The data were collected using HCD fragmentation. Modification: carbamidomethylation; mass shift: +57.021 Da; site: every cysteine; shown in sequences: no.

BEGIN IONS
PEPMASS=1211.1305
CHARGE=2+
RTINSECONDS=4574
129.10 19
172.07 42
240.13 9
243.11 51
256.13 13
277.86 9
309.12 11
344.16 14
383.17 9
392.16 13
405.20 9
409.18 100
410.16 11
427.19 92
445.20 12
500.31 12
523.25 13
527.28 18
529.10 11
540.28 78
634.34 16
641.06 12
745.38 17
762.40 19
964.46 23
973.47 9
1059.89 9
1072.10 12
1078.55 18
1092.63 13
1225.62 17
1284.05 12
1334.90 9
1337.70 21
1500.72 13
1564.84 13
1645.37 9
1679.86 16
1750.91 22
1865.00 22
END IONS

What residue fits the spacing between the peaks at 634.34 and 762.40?
For a gap of 128.06, the match is glutamine (Q), with residue mass 128.06.

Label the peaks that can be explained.
b1 172.07 | b2 243.11 | b3 344.16 | y3 405.20 | b4-H2O 427.19 | b4 445.20 | b5-H2O 540.28 | y5 634.34 | y6-NH3 745.38 | y6 762.40 | y8 964.46 | y11 1337.70 | y13 1564.84 | y14 1679.86 | y15 1750.91

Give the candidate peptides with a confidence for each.
* (+43.01)-QATTIIADNIIFLSDQTKEKE (prob. 0.99)

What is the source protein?
Single-stranded DNA-binding protein, mitochondrial (SSBP1, Q04837), residues 128 to 148.

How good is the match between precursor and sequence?
The calculated m/z equals 1211.1290; accordingly, the error equals +1.2 ppm.

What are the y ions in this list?
y3, y5, y6, y8, y11, y13, y14 and y15.